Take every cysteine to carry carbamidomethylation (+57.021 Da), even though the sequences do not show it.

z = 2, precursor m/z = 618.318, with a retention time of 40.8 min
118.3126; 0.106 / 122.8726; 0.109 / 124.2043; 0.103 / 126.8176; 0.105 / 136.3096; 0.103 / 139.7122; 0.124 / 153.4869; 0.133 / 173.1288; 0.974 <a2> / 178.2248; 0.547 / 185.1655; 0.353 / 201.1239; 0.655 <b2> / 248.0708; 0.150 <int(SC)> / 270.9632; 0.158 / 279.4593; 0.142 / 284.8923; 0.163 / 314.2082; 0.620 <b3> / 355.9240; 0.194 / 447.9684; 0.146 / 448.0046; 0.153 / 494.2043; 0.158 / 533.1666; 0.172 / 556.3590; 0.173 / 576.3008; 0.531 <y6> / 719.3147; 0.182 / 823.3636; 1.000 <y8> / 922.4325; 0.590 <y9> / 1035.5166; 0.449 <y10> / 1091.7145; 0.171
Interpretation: SILVSCPTSSGK [0.90]
Matched intensity: 59%
Bonds covered: 4 of 11
Taxon: Plasmodium berghei
Observed mass: 1234.621 Da
Stretches of unproven order: S1-I2, S5-C6, P7-K12

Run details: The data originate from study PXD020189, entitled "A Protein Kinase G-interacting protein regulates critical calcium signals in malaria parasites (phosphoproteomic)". Organism(s): Plasmodium berghei ANKA. The study examines how the cGMP-dependent protein kinase PKG controls calcium signals in malaria parasites through its partner protein ICM1. Phosphoproteomic analysis in Plasmodium berghei gametocytes maps a densely phosphorylated ICM1 region whose phosphorylation depends on PKG activity. Experimental condition: strain: ANKA. Proteolysis was carried out with trypsin. Acquisition instrument: Orbitrap Fusion Lumos.